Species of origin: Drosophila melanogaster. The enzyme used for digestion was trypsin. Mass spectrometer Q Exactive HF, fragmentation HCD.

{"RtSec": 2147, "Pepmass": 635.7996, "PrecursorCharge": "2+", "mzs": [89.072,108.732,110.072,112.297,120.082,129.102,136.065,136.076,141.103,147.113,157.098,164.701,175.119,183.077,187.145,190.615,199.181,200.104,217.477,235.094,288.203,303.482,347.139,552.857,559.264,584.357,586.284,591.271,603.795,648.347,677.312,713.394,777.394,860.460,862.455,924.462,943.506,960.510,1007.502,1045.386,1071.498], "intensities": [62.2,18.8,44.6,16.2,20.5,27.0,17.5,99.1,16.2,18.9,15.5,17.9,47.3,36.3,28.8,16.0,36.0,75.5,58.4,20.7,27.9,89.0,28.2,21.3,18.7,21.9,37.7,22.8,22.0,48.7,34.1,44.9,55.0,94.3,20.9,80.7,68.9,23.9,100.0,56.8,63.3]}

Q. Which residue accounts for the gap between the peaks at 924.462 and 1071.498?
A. Gap 147.036: methionine (M) with oxidation, residue mass 147.035.

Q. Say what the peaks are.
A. y1 +R 175.119, y2 +I 288.203, y5 +NM(+15.99)V 648.347, y6 +E 777.394, y7 +F 924.462, y8 +M(+15.99) 1071.498, b2 +AQ 200.104, b3 +M(+15.99) 347.139, y6-CH4SO 713.394, y7-CH4SO 860.460, y8-CH4SO 1007.502, y9-H2O++ 591.271, b2-NH3 183.077, imm F 120.082

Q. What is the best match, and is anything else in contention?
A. AQM(+15.99)FENM(+15.99)VIR
Probability: 99%

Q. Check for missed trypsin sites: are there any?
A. Zero missed sites.

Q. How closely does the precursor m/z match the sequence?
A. Calculated m/z: 635.7996; error: +0.1 ppm.